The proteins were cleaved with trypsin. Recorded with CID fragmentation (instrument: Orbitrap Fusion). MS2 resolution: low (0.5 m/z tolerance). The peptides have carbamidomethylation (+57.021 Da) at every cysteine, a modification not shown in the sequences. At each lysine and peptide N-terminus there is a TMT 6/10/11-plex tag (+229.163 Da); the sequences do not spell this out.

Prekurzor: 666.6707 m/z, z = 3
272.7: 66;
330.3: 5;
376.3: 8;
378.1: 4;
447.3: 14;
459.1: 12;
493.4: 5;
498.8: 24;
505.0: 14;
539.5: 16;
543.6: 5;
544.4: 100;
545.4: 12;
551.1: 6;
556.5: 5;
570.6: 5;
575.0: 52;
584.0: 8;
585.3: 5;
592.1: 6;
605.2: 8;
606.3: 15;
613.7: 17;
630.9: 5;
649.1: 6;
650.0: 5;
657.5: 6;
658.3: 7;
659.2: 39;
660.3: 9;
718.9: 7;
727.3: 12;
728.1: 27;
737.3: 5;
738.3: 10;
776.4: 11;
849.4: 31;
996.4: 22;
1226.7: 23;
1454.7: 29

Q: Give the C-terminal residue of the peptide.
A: That is lysine (K).

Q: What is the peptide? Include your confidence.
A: MMEDLFDDLDPAK
Confidence: 99%

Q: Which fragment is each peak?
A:
- y1, 376.3
- y2, 447.3
- y3, 544.4
- y3 2+, 272.7
- y4, 659.2
- y4 2+, 330.3
- y8 2+, 575.0
- b5, 849.4
- b6, 996.4
- b6 2+, 498.8
- b7 2+, 556.5
- b8, 1226.7
- b8 2+, 613.7
- b10, 1454.7
- b10 2+, 728.1
- b11 2+, 776.4
- b10-H2O 2+, 718.9
- y3 isotope, 545.4
- y4 isotope, 660.3

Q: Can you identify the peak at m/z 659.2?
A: That peak, m/z 659.2, is y4: the last 4 residues (DPAK), charge 1+.

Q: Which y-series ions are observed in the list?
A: y1, y2, y3, y4 and y8.

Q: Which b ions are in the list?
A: b5, b6, b7, b8, b10 and b11.